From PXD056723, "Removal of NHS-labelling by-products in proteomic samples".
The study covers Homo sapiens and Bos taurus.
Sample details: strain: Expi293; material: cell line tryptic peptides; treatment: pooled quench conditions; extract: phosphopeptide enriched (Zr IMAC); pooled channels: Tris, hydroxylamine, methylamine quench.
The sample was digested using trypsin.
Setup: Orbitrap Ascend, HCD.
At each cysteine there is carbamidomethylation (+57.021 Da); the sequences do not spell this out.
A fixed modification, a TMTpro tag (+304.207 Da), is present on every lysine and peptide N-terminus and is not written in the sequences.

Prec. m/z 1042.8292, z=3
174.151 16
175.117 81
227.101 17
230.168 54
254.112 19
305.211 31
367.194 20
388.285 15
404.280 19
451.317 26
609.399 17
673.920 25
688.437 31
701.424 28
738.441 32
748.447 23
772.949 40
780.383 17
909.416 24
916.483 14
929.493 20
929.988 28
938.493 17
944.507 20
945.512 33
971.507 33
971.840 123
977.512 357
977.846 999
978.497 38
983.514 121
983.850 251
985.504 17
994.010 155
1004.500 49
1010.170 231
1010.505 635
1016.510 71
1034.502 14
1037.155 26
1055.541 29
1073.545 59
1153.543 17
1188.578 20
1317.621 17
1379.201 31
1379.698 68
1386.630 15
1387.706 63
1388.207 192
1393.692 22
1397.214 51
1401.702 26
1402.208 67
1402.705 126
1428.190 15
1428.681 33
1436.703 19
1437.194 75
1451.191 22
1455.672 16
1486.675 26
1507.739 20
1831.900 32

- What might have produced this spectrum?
  * VQRPKEES[Phospho]S[Phospho]EDENEVSNILR: 0.99

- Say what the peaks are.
  175.117 [y1]; 305.211 [intact tag]; 404.280 [b1]; 609.399 [b5 2+]; 673.920 [b6 2+]; 688.437 [b3]; 701.424 [y6]; 738.441 [b7 2+]; 772.949 [b8-H3PO4 2+]; 944.507 [y8]; 1010.170 [precursor-H3PO4 3+]; 1010.505 [precursor-H3PO4 3+ 13C]; 1037.155 [precursor-NH3 3+]; 1055.541 [y9-H2O]; 1073.545 [y9]; 1188.578 [y10]; 1317.621 [y11]; 1386.630 [y12-H3PO4]

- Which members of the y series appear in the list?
  y1, y6, y8, y9, y10 and y11.

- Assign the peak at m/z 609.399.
  Peak m/z 609.399 -> b5 2+: the first 5 residues (VQRPK), charge 2+.